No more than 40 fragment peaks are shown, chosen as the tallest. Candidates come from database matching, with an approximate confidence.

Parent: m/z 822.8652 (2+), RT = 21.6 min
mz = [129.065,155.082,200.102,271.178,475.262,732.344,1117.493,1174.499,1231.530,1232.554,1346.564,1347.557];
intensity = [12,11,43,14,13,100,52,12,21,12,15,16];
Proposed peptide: GAAVDGGPC[+57.0215]QPC[+57.0215]GGSVR
Posterior probability: 0.99
Calculated monoisotopic mass: 1643.7144 Da | Mass error: +0.9 ppm | Explained intensity: 92% | Cleavages seen: 8 of 16 | Taxon: Canis lupus | Order not shown by the fragments: G1-A2, P8-Q10, P11-C12, G13-R17
Assignments: 129.065 b2 | 155.082 int(GP) | 200.102 b3 | 475.262 y5 | 732.344 y7 | 1117.493 y10 | 1174.499 y11 | 1231.530 y12 | 1346.564 y13 | 1347.557 y13 13C

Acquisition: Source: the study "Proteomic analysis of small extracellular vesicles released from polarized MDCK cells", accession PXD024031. The biological source of the sample is Canis lupus familiaris. Conditions of this sample: strain: MDCK; material: small extracellular vesicles (100,000 g pellet) from conditioned medium; medium: culture medium without fetal bovine serum. Proteins were cut into peptides with trypsin. Tandem mass spectra were obtained on Q Exactive.